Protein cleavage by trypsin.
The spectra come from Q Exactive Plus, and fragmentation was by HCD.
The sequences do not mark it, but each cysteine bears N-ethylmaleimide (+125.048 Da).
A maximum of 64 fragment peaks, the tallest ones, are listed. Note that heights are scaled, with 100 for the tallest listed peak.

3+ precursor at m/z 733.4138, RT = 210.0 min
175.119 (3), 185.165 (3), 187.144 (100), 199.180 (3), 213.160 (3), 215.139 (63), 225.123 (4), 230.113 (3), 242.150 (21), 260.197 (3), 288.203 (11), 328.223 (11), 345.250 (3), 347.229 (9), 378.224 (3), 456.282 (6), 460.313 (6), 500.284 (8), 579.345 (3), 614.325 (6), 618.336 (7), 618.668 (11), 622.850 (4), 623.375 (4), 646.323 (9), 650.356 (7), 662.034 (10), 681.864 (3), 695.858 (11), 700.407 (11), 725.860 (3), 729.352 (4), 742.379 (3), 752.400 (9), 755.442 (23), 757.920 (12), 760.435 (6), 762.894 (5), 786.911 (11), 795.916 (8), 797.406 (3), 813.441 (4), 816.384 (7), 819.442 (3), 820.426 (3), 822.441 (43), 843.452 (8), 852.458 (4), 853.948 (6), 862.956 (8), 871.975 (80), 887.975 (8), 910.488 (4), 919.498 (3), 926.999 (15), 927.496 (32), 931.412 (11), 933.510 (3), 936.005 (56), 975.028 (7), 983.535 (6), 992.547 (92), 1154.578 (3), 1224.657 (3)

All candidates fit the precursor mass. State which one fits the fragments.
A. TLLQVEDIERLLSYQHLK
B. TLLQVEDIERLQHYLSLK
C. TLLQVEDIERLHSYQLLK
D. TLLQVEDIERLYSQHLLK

The answer is TLLQVEDIERLQHYLSLK, option B. Compare the matched b and y ions: 11 for A, 15 for B, 12 for C and 12 for D.

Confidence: high, 99%
Ion assignments: [(260.197, "y2"), (347.229, "y3"), (460.313, "y4"), (623.375, "y5"), (760.435, "y6"), (579.345, "y9^2+"), (700.407, "y11^2+"), (757.920, "y12^2+"), (822.441, "y13^2+"), (871.975, "y14^2+"), (936.005, "y15^2+"), (992.547, "y16^2+"), (662.034, "y16^3+"), (215.139, "b2"), (328.223, "b3"), (456.282, "b4"), (813.441, "y13-18^2+"), (926.999, "y15-18^2+"), (927.496, "y15-17^2+"), (983.535, "y16-18^2+"), (187.144, "a2"), (242.150, "int. LQ")]